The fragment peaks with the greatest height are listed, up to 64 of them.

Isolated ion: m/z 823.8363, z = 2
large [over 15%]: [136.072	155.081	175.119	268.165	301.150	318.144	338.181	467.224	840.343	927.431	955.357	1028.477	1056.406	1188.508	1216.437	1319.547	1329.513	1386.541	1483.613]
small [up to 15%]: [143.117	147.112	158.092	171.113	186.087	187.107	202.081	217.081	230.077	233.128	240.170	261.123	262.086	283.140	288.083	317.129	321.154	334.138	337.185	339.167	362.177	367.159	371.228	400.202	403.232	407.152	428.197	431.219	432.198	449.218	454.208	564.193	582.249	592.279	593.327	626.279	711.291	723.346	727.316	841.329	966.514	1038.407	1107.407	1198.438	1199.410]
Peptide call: YPGLC[Carbamidomethyl]TDEEDEYR - near certain
Calculated mass: 1645.6566 Da; Intensity explained: 56%; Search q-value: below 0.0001; Precursor neutral mass: 1645.658 Da; Order not fixed by the main ion series: Y1-P2, D7-E8
Fragment annotation:
- 175.12: y1
- 338.18: y2
- 467.22: y3
- 582.25: y4
- 711.29: y5
- 955.36: y7
- 1056.41: y8
- 1216.44: y9
- 1329.51: y10
- 1386.54: y11
- 261.12: b2
- 318.14: b3
- 158.09: y1-NH3
- 321.15: y2-NH3
- 449.22: y3-H2O
- 1038.41: y8-H2O
- 1198.44: y9-H2O
- 1199.41: y9-NH3
- 233.13: a2
- 143.12: internal GL-CO
- 155.08: internal PG
- 171.11: internal GL
- 217.08: internal TD
- 262.09: internal C[Carbamidomethyl]T
- 268.17: internal PGL
- 428.20: internal PGLC[Carbamidomethyl]
Looks chimeric with: GGDVMC[Carbamidomethyl]TSITC[Carbamidomethyl]YQR [z=2] - b3 230.08, y5 727.32, y7 927.43, y8 1028.48, y9 1188.51, y10 1319.55

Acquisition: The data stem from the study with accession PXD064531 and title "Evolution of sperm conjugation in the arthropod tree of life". Sample details: organism: Cuerna striata; material: spermatostyles (pooled from several males); extract: SDS-PAGE gel slice, in-gel tryptic digest; fraction: gel slice 4. Proteins were cut into peptides with trypsin. Spectra from Orbitrap Fusion Lumos.